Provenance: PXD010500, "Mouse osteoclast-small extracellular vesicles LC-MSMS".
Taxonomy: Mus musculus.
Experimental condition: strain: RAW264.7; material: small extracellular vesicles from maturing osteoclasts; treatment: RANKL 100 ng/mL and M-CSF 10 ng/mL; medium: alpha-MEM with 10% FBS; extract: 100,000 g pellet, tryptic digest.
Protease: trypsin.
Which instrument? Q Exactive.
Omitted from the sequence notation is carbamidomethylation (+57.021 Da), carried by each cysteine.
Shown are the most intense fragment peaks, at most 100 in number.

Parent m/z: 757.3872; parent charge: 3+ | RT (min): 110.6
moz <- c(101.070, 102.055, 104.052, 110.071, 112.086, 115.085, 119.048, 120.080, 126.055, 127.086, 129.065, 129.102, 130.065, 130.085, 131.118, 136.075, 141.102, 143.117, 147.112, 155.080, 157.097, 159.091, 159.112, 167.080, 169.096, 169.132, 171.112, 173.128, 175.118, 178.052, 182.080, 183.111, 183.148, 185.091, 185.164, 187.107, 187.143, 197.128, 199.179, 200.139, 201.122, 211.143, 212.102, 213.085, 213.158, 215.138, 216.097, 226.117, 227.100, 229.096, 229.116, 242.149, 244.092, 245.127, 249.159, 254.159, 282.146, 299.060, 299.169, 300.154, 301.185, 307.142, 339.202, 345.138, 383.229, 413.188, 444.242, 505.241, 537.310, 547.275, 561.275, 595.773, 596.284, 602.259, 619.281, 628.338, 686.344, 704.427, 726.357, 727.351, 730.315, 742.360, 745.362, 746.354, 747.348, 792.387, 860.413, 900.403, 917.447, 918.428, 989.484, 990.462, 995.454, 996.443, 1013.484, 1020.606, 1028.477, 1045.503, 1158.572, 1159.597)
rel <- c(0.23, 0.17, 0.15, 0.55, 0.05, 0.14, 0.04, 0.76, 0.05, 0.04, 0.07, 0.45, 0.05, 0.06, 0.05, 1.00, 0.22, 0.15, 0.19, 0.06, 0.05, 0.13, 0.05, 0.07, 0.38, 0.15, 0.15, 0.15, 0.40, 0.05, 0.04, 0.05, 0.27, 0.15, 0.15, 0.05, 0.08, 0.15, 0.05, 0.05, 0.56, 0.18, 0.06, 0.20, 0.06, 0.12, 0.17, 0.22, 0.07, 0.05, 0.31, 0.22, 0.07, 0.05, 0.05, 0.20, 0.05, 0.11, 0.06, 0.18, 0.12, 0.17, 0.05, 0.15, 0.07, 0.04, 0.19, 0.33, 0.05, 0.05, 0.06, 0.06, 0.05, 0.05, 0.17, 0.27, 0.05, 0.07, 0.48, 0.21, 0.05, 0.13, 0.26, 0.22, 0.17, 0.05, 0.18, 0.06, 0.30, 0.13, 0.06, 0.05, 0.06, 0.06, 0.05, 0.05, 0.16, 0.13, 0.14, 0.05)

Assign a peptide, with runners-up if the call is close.
TNELGDGGVGLVLQGLQNPTCK (secure)

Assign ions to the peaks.
imm Q 101.070, imm E 102.055, y1-18 129.102, y1-17 130.085, y1 147.112, b2 216.097, y2 307.142, b3 345.138, y4 505.241, y5-17 602.259, y5 619.281, y6-17 730.315, y6 747.348, b10 900.403, y8 917.447, b11 1013.484, y9-17 1028.477, y9 1045.503

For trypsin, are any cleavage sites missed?
It has none.